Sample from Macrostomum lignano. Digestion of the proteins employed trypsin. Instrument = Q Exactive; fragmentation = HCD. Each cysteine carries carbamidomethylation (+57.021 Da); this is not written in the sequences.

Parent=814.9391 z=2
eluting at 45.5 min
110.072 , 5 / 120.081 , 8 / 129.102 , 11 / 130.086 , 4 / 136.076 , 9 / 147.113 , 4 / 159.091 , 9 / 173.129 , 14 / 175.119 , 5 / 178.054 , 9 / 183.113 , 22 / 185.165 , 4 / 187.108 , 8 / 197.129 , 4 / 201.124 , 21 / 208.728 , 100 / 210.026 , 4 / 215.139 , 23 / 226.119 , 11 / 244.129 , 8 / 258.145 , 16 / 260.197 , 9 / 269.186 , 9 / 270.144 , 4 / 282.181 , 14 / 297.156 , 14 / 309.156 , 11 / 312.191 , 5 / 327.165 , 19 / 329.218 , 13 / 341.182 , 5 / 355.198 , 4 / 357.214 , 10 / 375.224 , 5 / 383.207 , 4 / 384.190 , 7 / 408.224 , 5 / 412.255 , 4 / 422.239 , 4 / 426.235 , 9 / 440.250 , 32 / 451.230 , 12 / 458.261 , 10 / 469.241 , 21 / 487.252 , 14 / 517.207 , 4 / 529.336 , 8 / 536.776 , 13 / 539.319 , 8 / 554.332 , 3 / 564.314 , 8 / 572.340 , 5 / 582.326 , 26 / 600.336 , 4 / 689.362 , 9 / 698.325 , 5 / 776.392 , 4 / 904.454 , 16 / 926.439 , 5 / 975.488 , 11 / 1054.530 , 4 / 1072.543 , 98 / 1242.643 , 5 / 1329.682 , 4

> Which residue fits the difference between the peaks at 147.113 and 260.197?
The spacing comes out at 113.084. That corresponds to leucine or isoleucine (L/I), residue mass 113.084.

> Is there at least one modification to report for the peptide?
Nope.

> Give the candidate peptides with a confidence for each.
  VTVSGLPAGASWQDLK (0.99)

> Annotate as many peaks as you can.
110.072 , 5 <?> / 120.081 , 8 <?> / 129.102 , 11 <y1-H2O> / 130.086 , 4 <y1-NH3> / 136.076 , 9 <?> / 147.113 , 4 <y1> / 159.091 , 9 <immonium W> / 173.129 , 14 <a2> / 175.119 , 5 <?> / 178.054 , 9 <?> / 183.113 , 22 <b2-H2O> / 185.165 , 4 <?> / 187.108 , 8 <?> / 197.129 , 4 <?> / 201.124 , 21 <b2> / 208.728 , 100 <?> / 210.026 , 4 <?> / 215.139 , 23 <?> / 226.119 , 11 <int. PAG> / 244.129 , 8 <int. VSG> / 258.145 , 16 <int. SGL> / 260.197 , 9 <y2> / 269.186 , 9 <?> / 270.144 , 4 <?> / 282.181 , 14 <b3-H2O> / 297.156 , 14 <int. PAGA> / 309.156 , 11 <?> / 312.191 , 5 <?> / 327.165 , 19 <?> / 329.218 , 13 <?> / 341.182 , 5 <?> / 355.198 , 4 <int. SGLP> / 357.214 , 10 <y3-H2O> / 375.224 , 5 <y3> / 383.207 , 4 <?> / 384.190 , 7 <int. PAGAS> / 408.224 , 5 <?> / 412.255 , 4 <?> / 422.239 , 4 <?> / 426.235 , 9 <b5-H2O> / 440.250 , 32 <?> / 451.230 , 12 <?> / 458.261 , 10 <?> / 469.241 , 21 <?> / 487.252 , 14 <?> / 517.207 , 4 <int. SWQD> / 529.336 , 8 <?> / 536.776 , 13 <y10++> / 539.319 , 8 <b6-H2O> / 554.332 , 3 <?> / 564.314 , 8 <?> / 572.340 , 5 <?> / 582.326 , 26 <?> / 600.336 , 4 <?> / 689.362 , 9 <y5> / 698.325 , 5 <?> / 776.392 , 4 <y6> / 904.454 , 16 <y8> / 926.439 , 5 <?> / 975.488 , 11 <y9> / 1054.530 , 4 <y10-H2O> / 1072.543 , 98 <y10> / 1242.643 , 5 <y12> / 1329.682 , 4 <y13>

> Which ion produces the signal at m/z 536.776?
The ion observed at m/z 536.776 is y10++. It represents the last 10 residues (PAGASWQDLK), charge 2+.